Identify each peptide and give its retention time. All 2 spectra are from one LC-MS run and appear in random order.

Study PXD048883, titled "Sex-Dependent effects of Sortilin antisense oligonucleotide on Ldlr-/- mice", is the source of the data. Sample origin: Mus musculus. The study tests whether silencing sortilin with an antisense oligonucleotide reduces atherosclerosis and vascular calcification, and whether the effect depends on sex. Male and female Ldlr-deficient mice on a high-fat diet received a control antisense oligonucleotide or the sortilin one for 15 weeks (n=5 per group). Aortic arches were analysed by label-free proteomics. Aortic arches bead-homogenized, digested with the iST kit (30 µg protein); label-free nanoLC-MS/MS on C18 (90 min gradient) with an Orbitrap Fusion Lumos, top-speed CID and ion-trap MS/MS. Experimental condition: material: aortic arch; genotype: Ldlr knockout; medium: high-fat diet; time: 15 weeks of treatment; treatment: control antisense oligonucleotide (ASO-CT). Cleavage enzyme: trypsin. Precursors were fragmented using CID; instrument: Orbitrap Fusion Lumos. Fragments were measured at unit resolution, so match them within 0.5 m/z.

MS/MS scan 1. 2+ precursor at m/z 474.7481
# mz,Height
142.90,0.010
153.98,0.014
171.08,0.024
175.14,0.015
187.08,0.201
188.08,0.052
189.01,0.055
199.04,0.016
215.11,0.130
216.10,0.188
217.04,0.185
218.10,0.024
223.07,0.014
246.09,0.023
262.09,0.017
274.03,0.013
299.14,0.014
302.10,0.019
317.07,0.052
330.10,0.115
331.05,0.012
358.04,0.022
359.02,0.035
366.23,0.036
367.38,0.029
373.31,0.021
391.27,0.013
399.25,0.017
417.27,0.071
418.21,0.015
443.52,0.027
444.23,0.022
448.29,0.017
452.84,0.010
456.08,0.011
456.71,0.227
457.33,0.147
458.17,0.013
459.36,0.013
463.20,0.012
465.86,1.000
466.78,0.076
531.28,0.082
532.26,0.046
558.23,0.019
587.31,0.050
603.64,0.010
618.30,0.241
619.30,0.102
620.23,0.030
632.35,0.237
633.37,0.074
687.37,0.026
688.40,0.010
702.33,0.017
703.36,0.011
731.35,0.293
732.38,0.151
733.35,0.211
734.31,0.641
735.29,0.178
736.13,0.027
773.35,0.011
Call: SKSNNTAAR
Chance of being right: 85%
Annotated peaks:
b2 216.10
y2 246.09
b4 417.27
precursor-H2O++ 465.86
b5 531.28
b6 632.35
b6 isotope 633.37
y7 733.35
RT: 20.5 min

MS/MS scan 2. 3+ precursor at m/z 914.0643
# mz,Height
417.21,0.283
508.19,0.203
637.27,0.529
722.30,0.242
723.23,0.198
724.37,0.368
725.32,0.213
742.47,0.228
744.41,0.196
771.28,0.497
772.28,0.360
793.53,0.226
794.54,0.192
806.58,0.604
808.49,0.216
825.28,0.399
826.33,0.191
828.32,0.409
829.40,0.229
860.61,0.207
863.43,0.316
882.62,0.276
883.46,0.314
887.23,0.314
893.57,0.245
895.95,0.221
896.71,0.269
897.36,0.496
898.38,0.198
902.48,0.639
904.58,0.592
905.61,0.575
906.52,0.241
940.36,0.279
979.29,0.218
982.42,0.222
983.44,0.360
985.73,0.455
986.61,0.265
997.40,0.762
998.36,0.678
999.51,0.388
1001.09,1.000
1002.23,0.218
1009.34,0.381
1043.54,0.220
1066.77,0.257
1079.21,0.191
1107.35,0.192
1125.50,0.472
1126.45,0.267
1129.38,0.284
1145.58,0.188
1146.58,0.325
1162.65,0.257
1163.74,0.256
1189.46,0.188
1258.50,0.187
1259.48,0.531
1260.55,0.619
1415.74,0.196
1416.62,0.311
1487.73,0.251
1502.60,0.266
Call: AYEEDYGSTLEEDIQGDTSGYLER
Chance of being right: 99%
Annotated peaks:
y3 417.21
y5 637.27
y6 724.37
y6 isotope 725.32
b6 771.28
y14++ 806.58
b14++ 808.49
y7 825.28
y7 isotope 826.33
b7 828.32
b7 isotope 829.40
y8 940.36
y18++ 985.73
y9 997.40
b18++ 1009.34
b19-H2O++ 1043.54
y19++ 1066.77
y10 1125.50
y10 isotope 1126.45
b10 1129.38
b21++ 1162.65
y21++ 1189.46
b11 1258.50
b13 1502.60
RT: 79.3 min